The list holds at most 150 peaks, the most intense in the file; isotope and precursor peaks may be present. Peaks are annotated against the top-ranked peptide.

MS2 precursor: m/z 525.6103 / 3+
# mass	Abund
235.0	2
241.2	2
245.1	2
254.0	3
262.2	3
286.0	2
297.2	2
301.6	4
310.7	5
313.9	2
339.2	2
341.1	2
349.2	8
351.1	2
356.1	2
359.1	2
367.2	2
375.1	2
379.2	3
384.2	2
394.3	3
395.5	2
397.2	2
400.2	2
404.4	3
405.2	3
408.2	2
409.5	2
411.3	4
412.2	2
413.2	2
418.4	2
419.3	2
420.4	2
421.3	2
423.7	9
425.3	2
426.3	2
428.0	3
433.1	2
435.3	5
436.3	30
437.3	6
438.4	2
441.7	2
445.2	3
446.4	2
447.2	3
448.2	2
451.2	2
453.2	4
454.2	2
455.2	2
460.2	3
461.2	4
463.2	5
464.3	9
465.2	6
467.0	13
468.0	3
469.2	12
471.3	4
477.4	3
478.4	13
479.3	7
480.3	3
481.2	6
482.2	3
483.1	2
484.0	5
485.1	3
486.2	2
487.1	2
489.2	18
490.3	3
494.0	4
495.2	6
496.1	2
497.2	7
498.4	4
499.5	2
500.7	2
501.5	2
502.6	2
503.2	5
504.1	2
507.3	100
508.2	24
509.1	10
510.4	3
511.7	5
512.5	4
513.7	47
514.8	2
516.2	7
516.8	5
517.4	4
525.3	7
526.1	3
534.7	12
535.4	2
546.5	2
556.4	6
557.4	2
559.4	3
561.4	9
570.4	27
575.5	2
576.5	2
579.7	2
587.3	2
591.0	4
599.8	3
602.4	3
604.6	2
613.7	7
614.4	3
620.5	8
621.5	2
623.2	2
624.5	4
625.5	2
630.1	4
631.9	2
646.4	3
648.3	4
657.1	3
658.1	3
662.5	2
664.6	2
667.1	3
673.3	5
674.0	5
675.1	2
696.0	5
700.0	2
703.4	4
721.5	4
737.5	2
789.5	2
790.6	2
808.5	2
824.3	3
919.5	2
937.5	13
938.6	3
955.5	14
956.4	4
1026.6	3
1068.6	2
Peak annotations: 262.2 is y2 +SR, 349.2 is y3 +S, 436.3 is y4 +S, 507.3 is y5 +A, 620.5 is y6 +I, 495.2 is b4, 721.5 is b6 +LI, 955.5 is b8 +SF, 478.4 is b8^2, 1068.6 is b9 +I, 534.7 is b9^2, 570.4 is b10^2 +A, 489.2 is y5-18, 937.5 is b8-18, 469.2 is b8-18^2, 561.4 is b10-18^2, 437.3 is y4 isotope, 490.3 is y5-18 isotope, 496.1 is b4 isotope, 508.2 is y5 isotope, 621.5 is y6 isotope, 938.6 is b8-18 isotope, 956.4 is b8 isotope
Likeliest peptide: EIDHLISFIASSSR (99%)
Error: -0.6 ppm
Explained intensity: 42%
Bonds covered: 7 of 13
Observed mass: 1573.809 Da

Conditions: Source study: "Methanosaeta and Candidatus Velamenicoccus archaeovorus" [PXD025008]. Recorded for this sample: run type: fraction series; organism: Methanosaeta and Candidatus Velamenicoccus archaeovorus (enrichment culture); material: cells; medium: methanogenic medium with limonene as carbon source; extract: 10 000 S pellet (10kS cells); fraction: gel slice 01. Proteins were subjected to digestion with trypsin. Fragment spectra were generated by CID and measured on LTQ Orbitrap Velos. Fragments were measured at unit resolution, so match them within 0.5 m/z.